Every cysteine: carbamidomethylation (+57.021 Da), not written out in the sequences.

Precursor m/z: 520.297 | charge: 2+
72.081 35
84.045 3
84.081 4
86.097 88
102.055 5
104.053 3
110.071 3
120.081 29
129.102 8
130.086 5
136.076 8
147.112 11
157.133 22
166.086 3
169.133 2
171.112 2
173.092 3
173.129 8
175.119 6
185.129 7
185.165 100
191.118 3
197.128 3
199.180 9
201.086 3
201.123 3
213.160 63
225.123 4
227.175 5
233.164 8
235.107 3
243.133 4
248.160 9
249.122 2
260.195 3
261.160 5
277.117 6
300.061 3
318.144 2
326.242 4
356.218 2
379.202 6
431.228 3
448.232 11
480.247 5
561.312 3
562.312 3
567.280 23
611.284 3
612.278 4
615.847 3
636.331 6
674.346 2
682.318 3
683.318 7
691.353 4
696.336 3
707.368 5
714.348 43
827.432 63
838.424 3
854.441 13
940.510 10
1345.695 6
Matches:
1. VLLFSTMTK	very high, 99%
Formula: C48H82N10O13S
Explained intensity: 74%
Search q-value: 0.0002
Measured neutral mass: 1038.579 Da
Identified fragments:
72.081 35 immonium V
84.045 3 ?
84.081 4 immonium K-NH3
86.097 88 immonium L/I
102.055 5 ?
104.053 3 immonium M
110.071 3 ?
120.081 29 immonium F
129.102 8 y1-H2O
130.086 5 y1-NH3
136.076 8 ?
147.112 11 y1
157.133 22 ?
166.086 3 ?
169.133 2 ?
171.112 2 ?
173.092 3 ?
173.129 8 ?
175.119 6 ?
185.129 7 ?
185.165 100 a2
191.118 3 ?
197.128 3 ?
199.180 9 int. LL-CO
201.086 3 ?
201.123 3 ?
213.160 63 b2
225.123 4 ?
227.175 5 int. LL
233.164 8 int. LF-CO
235.107 3 int. FS
243.133 4 ?
248.160 9 y2
249.122 2 ?
260.195 3 ?
261.160 5 int. LF
277.117 6 ?
300.061 3 ?
318.144 2 ?
326.242 4 b3
356.218 2 ?
379.202 6 y3
431.228 3 ?
448.232 11 ?
480.247 5 y4
561.312 3 ?
562.312 3 ?
567.280 23 y5
611.284 3 ?
612.278 4 ?
615.847 3 ?
636.331 6 ?
674.346 2 ?
682.318 3 ?
683.318 7 ?
691.353 4 ?
696.336 3 y6-H2O
707.368 5 ?
714.348 43 y6
827.432 63 y7
838.424 3 ?
854.441 13 ?
940.510 10 y8
1345.695 6 ?

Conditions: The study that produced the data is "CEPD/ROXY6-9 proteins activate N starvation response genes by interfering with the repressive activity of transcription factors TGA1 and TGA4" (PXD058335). Sampled organism(s): Arabidopsis thaliana. Sample details: strain: Col-0; material: root; treatment: biotin 150 µM, 1 h; extract: streptavidin pull-down of biotinylated proteins. Protein digestion was performed with trypsin. Instrument | Q Exactive HF. Fragments with a clear isotope pattern were recalculated as singly charged ions.